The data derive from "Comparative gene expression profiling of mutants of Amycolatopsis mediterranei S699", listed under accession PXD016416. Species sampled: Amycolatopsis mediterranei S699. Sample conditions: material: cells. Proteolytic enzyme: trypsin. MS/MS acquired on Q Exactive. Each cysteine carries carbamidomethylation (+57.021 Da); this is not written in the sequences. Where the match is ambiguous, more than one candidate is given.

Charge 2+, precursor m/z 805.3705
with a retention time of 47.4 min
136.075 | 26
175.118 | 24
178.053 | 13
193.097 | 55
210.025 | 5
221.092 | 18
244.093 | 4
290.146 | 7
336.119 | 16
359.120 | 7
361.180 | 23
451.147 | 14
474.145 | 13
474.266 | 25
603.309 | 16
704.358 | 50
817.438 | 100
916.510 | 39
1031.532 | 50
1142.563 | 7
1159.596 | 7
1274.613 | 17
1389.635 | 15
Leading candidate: GYDDQDVLTELADR - high, 99%
Modifications: none | Molecular formula: C67H104N18O28 | Calculated mass: 1608.7267 Da | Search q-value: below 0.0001 | Precursor neutral mass: 1608.726 Da | Order not fixed by the main ion series: G1-Y2
Matched peaks: [(136.075, "immonium Y"), (175.118, "y1+"), (193.097, "a2+"), (221.092, "b2+"), (244.093, "internal-DQ"), (290.146, "y2+"), (336.119, "b3+"), (359.120, "internal-DDQ"), (361.180, "y3+"), (451.147, "b4+"), (474.145, "internal-DDQD"), (474.266, "y4+"), (603.309, "y5+"), (704.358, "y6+"), (817.438, "y7+"), (916.510, "y8+"), (1031.532, "y9+"), (1142.563, "y10-NH3+"), (1159.596, "y10+"), (1274.613, "y11+"), (1389.635, "y12+")]